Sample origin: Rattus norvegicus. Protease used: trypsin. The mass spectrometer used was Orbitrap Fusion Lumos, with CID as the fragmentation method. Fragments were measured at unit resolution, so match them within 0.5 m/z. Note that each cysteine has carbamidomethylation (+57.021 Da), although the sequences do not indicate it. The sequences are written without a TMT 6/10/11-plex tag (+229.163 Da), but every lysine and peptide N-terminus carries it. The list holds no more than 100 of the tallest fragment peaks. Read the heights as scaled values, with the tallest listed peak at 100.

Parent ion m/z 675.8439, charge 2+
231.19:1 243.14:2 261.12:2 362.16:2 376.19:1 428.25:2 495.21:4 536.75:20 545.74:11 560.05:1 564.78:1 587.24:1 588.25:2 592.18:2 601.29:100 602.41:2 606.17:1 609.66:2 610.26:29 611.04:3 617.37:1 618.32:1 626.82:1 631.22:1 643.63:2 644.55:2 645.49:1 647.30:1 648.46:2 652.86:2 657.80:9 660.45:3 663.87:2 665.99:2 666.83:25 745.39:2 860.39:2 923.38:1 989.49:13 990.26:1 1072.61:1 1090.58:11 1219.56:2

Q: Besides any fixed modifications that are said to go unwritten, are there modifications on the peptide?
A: Modifications to report: none.

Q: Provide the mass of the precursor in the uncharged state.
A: Take the m/z, subtract 1.00728, multiply what remains by 2, and you get 1349.673 Da.

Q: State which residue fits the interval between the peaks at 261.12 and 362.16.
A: A residue mass of 101.05, that of threonine (T), matches the observed gap of 101.04.

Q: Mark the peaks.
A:
261.12 → y(2)
362.16 → y(3)
428.25 → b(2)
644.55 → b(4)
745.39 → b(5)
860.39 → b(6)
989.49 → b(7)
1090.58 → b(8)
1219.56 → b(9)
666.83 → precursor-H2O++
645.49 → b(4) 13C

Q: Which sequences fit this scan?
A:
1. VVTDTDETEL (near certain)